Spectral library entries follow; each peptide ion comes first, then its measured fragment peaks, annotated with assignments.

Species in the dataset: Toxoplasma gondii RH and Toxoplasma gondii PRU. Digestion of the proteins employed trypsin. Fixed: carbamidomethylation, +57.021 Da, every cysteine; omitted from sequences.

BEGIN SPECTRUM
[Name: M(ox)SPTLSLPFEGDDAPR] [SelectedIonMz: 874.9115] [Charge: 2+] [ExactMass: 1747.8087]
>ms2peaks
155.082 | 1
175.119 | 1 y1
207.113 | 1
235.075 | 1 b2
294.183 | 1
319.178 | 1
343.209 | 5 y3
381.212 | 3
399.226 | 1 int(SPTL)
415.165 | 1 b4-H2O
430.210 | 3
458.238 | 3 y4
500.984 | 1
501.243 | 1
528.241 | 1
576.269 | 2
630.286 | 6 y6
677.383 | 2
757.329 | 2
865.344 | 15
1003.449 | 100 y9
1012.412 | 27
1083.456 | 34
1101.482 | 4
1116.524 | 12 y10
1203.571 | 41 y11
1211.505 | 7
1316.630 | 9
END SPECTRUM
Reliability: 0.99

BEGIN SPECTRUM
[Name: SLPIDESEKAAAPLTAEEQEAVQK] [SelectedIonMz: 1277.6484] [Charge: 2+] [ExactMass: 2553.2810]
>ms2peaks
258.145 | 2 y2-NH3
275.172 | 2 y2
326.171 | 6 int(PID)
445.279 | 4 y4
455.213 | 8 int(PIDE)
524.239 | 3
542.244 | 3 int(PIDES)
574.319 | 3 y5
653.276 | 4
671.287 | 7 int(PIDESE)
687.326 | 2
702.384 | 3 y6
799.379 | 7
802.355 | 2
831.416 | 4 y7
852.401 | 5
870.414 | 12
898.410 | 3
913.451 | 2
941.456 | 13
960.461 | 3 y8
969.443 | 12
994.468 | 2
1012.496 | 34
1031.485 | 6 y9
1040.476 | 2
1052.525 | 17 b10-H2O
1068.520 | 7
1070.539 | 19 b10
1132.528 | 6 y10
1141.565 | 14 b11
1169.058 | 3 y22-NH3^2+
1177.592 | 12 y22^2+
1212.606 | 25 b12
1222.620 | 4
1342.686 | 100 y12
1413.713 | 33 y13
1484.750 | 30 y14
1555.766 | 33 y15
1683.874 | 15 y16
END SPECTRUM
Reliability: 0.99

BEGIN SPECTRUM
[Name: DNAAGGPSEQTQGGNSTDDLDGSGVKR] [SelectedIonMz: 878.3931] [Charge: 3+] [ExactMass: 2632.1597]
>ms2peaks
175.120 | 2 y1
202.082 | 1 a2
213.051 | 1 b2-NH3
224.103 | 1
230.077 | 20 b2
275.780 | 1
301.114 | 18 b3
321.568 | 2
327.131 | 4
343.917 | 2
459.306 | 3 y4
603.357 | 45 y6
718.386 | 7 y7
734.277 | 10
751.883 | 10
767.005 | 11
793.343 | 9
831.468 | 21 y8
853.893 | 13 y17^2+
946.494 | 19 y9
1001.216 | 11
1026.972 | 13
1061.527 | 16 y10
1066.478 | 10
1074.484 | 21 y21^2+
1092.021 | 14
1103.500 | 13
1131.525 | 19 y23^2+
1477.671 | 100 y15
2677.195 | 50
END SPECTRUM
Reliability: 0.99